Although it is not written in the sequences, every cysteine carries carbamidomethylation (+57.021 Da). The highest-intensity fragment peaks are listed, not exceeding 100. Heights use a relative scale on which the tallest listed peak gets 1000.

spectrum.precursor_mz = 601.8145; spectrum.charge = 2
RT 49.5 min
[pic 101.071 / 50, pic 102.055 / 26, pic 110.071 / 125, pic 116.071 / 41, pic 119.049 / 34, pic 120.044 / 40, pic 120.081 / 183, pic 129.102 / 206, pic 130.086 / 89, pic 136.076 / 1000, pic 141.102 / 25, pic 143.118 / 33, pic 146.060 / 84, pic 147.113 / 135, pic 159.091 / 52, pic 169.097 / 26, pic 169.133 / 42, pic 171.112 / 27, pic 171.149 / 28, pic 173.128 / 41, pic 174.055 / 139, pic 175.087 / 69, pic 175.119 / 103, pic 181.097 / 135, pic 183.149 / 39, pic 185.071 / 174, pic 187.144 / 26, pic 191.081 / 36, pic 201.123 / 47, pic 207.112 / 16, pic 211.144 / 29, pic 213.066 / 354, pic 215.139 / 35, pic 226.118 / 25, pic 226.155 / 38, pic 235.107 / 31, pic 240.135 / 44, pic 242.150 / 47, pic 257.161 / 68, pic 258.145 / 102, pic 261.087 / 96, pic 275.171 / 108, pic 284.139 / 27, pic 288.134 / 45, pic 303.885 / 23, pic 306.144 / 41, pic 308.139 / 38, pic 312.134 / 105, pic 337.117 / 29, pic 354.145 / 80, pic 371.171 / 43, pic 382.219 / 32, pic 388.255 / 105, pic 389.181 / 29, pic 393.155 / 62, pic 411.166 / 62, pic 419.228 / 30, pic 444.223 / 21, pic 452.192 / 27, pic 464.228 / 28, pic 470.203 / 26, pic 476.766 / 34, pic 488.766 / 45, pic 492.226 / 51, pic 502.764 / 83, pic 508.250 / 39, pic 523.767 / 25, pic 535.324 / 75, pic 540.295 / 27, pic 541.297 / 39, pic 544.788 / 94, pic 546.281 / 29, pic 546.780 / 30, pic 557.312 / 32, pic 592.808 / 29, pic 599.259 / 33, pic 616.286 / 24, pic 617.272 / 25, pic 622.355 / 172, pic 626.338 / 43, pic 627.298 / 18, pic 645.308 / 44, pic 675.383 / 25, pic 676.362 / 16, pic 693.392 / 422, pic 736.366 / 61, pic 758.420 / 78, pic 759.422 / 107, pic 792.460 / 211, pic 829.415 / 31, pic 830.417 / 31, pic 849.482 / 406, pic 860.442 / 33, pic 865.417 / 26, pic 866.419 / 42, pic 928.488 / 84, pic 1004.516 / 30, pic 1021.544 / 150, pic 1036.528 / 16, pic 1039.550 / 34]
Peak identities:
y1 147.113
y2 275.171
y3 388.255
y4 535.324
y5 622.355
y6 693.392
y7 792.460
y8 849.482
y9 1039.550
b2 354.145
b3 411.166
y1-H2O 129.102
y1-NH3 130.086
y2-H2O 257.161
y2-NH3 258.145
y6-H2O 675.383
y6-NH3 676.362
y9-H2O 1021.544
b3-H2O 393.155
b4-H2O 492.226
parent-H2O²⁺ 592.808
internal-VA-CO 143.118
internal-VA 171.112
internal-SF-CO 207.112
internal-SF 235.107
internal-LQ 242.150
internal-ASF-H2O 288.134
internal-ASF 306.144
internal-ASFL 419.228
immonium Q 101.071
immonium F 120.081
immonium Y 136.076
immonium W 159.091
Best candidate: YW(+3.99)GVASFLQK
Probability correct: 0.90
Modified residues: oxidation to kynurenine on W2 | Elemental formula: C58H83N13O15 | Theoretical neutral mass: 1201.6132 Da | Precursor error: +1.1 ppm | Cleavages seen: 9 of 9 | From protein: Retinol-binding protein 4 (RBP4, P02753) | Residues: 108-117 | Observed mass: 1201.614 Da | Order taken from the database: none

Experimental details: This one is from Homo sapiens. The sample was digested using trypsin. The mass spectrometer used was Q Exactive, with HCD as the fragmentation method.